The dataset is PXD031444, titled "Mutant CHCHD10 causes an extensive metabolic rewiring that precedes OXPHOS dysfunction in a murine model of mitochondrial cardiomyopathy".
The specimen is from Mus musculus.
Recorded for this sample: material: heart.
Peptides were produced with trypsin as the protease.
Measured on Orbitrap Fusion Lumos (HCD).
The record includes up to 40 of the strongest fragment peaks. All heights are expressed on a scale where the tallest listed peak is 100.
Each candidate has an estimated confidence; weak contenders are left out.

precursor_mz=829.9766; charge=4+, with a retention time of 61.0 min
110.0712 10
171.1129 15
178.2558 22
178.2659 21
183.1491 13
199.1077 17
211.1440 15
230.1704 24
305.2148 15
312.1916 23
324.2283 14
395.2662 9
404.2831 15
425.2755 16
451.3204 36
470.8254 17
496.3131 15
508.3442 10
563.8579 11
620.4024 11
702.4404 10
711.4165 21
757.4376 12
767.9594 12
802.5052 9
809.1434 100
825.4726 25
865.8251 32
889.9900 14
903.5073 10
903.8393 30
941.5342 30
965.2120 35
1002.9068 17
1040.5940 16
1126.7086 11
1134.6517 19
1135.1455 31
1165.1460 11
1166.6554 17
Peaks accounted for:
451.3204  y1 +K[TMTpro]
508.3442  y2 +G
470.8254  y3²⁺ +K[TMTpro]
1126.7086  y5 +AD
563.8579  y5²⁺
620.4024  y6²⁺ +I
1135.1455  y15²⁺
903.5073  y19³⁺
199.1077  b2 +TP
312.1916  b3 +I
425.2755  b4 +L
496.3131  b5 +A
171.1129  a2
825.4726  p-H2O⁴⁺
324.2283  int PIL
395.2662  int PILA
110.0712  H immonium
305.2148  tag ion
903.8393  y19³⁺ iso1
Proposed peptide: TPILAINPIDRPGEPENLHIADK[TMTpro]GK[TMTpro], probability 0.99
Modifications: a TMTpro tag on K23 and a TMTpro tag on K25 | Mass error: -0.8 ppm | Explained intensity: 41% | Bonds covered: 11 of 24 | Order taken from the database: T1-P2, N7-D10, R11-H19, A21-D22